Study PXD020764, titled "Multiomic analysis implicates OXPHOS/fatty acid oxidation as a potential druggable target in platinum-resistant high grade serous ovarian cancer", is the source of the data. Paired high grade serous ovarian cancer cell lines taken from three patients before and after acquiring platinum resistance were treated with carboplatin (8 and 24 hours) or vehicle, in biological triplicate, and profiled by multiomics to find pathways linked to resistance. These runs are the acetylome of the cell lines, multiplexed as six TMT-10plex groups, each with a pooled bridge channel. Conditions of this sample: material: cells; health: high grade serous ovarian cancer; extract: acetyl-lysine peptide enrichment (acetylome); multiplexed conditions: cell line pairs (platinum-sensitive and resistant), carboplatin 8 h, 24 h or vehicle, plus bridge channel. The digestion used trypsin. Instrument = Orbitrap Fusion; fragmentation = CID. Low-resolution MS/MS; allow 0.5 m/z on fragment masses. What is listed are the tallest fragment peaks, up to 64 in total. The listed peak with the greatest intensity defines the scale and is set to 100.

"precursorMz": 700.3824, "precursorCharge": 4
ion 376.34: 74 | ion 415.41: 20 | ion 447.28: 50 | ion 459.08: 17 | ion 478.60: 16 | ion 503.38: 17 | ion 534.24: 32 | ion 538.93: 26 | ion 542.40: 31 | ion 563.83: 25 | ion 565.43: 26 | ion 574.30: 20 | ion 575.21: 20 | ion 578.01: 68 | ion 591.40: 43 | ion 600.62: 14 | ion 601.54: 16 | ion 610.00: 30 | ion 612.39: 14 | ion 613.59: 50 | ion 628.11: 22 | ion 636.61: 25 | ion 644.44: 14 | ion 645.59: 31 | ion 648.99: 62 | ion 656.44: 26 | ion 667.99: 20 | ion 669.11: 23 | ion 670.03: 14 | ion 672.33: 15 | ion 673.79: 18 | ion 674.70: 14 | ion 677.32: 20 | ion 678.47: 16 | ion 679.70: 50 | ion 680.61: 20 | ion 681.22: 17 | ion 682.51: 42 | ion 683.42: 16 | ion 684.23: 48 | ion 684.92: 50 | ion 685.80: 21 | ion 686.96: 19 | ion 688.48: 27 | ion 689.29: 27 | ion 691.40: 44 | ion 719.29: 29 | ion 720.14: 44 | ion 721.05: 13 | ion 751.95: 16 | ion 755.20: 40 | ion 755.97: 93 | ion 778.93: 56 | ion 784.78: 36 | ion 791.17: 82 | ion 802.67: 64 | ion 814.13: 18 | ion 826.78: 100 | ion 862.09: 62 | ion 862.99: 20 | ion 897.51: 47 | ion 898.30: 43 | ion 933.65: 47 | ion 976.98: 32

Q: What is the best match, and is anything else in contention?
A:
1) (tmt)-DK(ac)LAQQQAAAAAAAAAAASQQGSAK(tmt) | firm

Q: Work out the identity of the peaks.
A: y1 376.34; y2 447.28; y8^2 503.38; y3 534.24; y9^2 538.93; b7^2 542.40; y4-NH3 or y10^2 574.30; b8^2 578.01; y4 591.40; y11^2 610.00; b9^2 613.59; y12^2 645.59; b10^2 648.99; y5 719.29; b12^2 720.14; y15^2 751.95; b14^2 791.17; b15^2 826.78; b16^2 862.09; b17^2 897.51; b19^2 976.98

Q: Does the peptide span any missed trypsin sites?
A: Zero missed sites.

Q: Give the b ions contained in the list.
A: b7, b8, b9, b10, b12, b14, b15, b16, b17 and b19.